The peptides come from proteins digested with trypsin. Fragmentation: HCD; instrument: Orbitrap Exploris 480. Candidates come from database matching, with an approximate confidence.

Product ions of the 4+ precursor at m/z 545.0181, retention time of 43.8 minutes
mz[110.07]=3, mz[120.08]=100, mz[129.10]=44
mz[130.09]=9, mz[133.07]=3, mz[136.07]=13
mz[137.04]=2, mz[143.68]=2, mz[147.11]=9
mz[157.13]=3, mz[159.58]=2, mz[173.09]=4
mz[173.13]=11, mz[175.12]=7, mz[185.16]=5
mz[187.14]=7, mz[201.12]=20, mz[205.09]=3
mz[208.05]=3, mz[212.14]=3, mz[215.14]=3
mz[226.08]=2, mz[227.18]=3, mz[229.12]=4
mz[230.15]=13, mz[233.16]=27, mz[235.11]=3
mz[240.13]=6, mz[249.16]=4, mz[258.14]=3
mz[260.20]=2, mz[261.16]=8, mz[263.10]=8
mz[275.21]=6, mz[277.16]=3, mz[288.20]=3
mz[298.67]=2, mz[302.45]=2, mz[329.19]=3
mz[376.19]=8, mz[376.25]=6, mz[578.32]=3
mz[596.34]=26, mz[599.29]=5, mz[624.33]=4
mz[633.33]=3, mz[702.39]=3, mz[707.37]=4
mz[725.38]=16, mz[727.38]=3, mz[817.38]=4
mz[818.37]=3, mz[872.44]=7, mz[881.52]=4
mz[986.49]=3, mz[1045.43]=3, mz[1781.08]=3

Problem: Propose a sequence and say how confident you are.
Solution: LFDLEKMAENNFEGYTKK
Confidence in the match: 0.99
Lower-ranked matches: none found

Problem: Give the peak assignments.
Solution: 120.08 is immonium F, 129.10 is y(1)-H2O, 130.09 is y(1)-NH3, 136.07 is immonium Y, 147.11 is y(1), 201.12 is int DL-CO, 212.14 is int TK-H2O, 229.12 is int DL, 230.15 is int TK, 233.16 is a(2), 240.13 is int EK-H2O, 258.14 is int EK, 261.16 is b(2), 263.10 is int FD, 275.21 is y(2), 298.67 is y(5)(2+), 376.19 is b(3), 376.25 is y(3), 578.32 is y(5)-H2O, 596.34 is y(5), 707.37 is y(6)-H2O, 725.38 is y(6), 872.44 is y(7), 986.49 is y(8)

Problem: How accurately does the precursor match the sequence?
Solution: The calculated m/z is 545.0200, so the error is -3.6 ppm.